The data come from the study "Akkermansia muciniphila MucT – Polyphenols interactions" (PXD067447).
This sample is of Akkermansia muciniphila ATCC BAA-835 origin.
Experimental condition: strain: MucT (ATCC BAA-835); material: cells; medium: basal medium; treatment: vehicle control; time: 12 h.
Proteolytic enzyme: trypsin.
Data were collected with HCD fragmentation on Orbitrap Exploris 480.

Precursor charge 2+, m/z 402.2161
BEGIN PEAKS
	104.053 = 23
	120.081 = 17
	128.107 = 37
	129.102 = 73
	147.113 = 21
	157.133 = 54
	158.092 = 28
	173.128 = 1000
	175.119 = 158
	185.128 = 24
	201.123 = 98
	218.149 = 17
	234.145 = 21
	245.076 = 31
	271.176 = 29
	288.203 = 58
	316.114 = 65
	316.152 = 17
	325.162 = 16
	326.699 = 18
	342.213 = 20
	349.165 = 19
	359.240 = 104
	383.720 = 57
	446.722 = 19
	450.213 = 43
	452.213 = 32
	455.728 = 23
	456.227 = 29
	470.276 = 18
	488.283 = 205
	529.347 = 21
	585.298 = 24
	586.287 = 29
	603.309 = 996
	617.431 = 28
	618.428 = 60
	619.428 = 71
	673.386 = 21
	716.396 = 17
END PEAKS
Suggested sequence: SIDEAIR (99%)
Modifications: none | Elemental formula: C33H58N10O13 | Theoretical neutral mass: 802.4185 Da | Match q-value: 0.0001 | Source protein: Alkyl hydroperoxide reductase/ Thiol specific antioxidant/ Mal allergen (Amuc_1321, B2UKM2) | Position in protein: 162-168 | Precursor neutral mass: 802.418 Da
Fragment assignments: 175.119 y1, 288.203 y2, 359.240 y3, 488.283 y4, 603.309 y5, 716.396 y6, 201.123 b2, 316.152 b3, 158.092 y1-17, 271.176 y2-17, 342.213 y3-17, 470.276 y4-18, 585.298 y5-18, 586.287 y5-17, 173.128 a2, 157.133 internal AI-28, 185.128 internal AI, 245.076 internal DE, 316.114 internal DEA